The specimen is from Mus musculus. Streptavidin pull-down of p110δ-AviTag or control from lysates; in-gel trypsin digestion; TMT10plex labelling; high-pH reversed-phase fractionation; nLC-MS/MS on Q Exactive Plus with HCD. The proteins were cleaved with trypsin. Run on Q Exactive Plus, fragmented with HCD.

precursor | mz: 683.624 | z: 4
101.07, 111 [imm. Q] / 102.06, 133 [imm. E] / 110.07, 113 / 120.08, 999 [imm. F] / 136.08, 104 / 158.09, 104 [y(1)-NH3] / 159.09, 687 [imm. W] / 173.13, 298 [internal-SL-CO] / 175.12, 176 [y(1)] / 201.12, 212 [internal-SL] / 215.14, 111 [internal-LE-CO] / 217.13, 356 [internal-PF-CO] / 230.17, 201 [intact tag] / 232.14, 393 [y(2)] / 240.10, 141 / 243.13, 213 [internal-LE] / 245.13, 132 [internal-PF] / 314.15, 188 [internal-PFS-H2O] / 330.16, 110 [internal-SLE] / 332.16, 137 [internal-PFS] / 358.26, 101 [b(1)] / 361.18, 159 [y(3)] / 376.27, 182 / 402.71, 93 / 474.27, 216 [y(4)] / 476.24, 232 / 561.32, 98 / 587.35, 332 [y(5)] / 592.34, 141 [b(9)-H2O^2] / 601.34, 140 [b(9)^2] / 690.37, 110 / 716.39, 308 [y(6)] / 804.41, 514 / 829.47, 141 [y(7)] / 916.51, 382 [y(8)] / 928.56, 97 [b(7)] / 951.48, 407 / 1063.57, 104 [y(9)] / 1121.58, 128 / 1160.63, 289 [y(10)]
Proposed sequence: (tmt)-KPSSVSLWSLEQPFSIELIEGR
Confidence: 0.95
Alternatives: none found
Mods: a TMT 6/10/11-plex tag on the N-terminus | Order not fixed by the main ion series: P2-L7, W8-S9, L10-Q12